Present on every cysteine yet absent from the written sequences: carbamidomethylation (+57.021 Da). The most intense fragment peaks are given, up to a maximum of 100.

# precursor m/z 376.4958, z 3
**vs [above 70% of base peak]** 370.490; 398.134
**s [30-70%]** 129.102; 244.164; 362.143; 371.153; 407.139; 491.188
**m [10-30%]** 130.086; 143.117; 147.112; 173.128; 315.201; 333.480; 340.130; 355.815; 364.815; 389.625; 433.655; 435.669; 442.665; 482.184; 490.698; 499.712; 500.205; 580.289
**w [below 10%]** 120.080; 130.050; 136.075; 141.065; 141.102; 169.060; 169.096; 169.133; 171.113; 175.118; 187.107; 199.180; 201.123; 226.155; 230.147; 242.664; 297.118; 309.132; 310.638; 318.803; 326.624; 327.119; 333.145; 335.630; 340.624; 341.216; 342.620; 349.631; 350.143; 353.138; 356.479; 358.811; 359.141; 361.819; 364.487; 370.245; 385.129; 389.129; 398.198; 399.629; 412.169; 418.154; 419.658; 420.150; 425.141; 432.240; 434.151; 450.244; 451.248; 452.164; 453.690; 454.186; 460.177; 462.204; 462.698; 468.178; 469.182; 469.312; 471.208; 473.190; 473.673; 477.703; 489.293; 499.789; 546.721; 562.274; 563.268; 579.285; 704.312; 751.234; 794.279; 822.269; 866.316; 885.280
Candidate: EGQMTIDAPK with a calcium ion in place of two protons (+37.947 Da) (unlocalised) (fairly confident, 90%)
Protein's organism: Caenorhabditis elegans
Peak annotations:
129.102: y1-H2O
130.086: y1-NH3
147.112: y1
169.060: b2-H2O
226.155: y2-H2O
244.164: y2
297.118: b3-H2O
315.201: y3
333.145: y6-NH3++
333.480: y9+++
370.490: parent-H2O+++
462.204: y8-H2O++
462.698: y8-NH3++
468.178: y4
471.208: y8++
499.712: y9++
866.316: b8-H2O

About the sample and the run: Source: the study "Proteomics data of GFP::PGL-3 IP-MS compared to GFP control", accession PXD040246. The sample was taken from Caenorhabditis elegans. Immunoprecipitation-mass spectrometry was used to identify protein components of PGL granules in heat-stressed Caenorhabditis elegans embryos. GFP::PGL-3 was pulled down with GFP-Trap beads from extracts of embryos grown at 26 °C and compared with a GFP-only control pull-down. Embryo extracts incubated with GFP-Trap beads, washed, boiled in SDS buffer, SDS-PAGE and in-gel digestion; nanoLC (C18, 73-min gradient) on Orbitrap Exploris 480 with FAIMS Pro (CV -45/-65), DDA, label-free quantification. Enzymatic digestion was performed using trypsin. These are HCD spectra acquired on Orbitrap Exploris 480.